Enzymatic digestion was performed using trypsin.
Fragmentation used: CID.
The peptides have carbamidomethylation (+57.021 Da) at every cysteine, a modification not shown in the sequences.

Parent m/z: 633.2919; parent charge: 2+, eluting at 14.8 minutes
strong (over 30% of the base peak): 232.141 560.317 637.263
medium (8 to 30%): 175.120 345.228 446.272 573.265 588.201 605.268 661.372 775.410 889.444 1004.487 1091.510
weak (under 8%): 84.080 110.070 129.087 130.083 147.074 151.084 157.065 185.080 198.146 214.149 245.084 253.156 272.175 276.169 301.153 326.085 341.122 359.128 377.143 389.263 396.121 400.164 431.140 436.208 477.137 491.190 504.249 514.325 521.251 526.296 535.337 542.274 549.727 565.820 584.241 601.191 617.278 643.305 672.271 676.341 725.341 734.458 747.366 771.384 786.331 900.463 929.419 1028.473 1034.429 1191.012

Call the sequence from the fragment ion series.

With a charge of 2+, the precursor at m/z 633.2919 amounts to 1264.569 Da as a neutral molecule.

y series, read from the C-terminus, beginning at water plus a proton (19.018):
y1 175.120: +156.102 = R
y2 232.141: +57.021 = G
y3 345.228: +113.087 = L/I
y4 446.272: +101.044 = T
y5 560.317: +114.045 = N
y6 661.372: +101.055 = T
y7 775.410: +114.038 = N
y8 889.444: +114.034 = N
y9 1004.487: +115.043 = D
y10 1091.510: +87.023 = S
What is left from the last y ion to MH+: 174.07 = perhaps S + S

Result: [gap 174.07]SDNNTNTLGR, incomplete where a mass is shown. Leu and Ile weigh the same, so both are written L.

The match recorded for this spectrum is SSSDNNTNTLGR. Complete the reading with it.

- SS: calculated 174.064, observed 174.07
Its calculated mass is 1264.564 Da, and the precursor gives 1264.569.

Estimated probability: 99%
Peak annotations: a_2 147.074, y_1 175.120, y_2 232.141, y_3 345.228, y_4 446.272, y_5 560.317, b_6-NH3 588.201, y_6 661.372, y_7 775.410, y_8 889.444, y_9 1004.487, b_10 1034.429, y_10 1091.510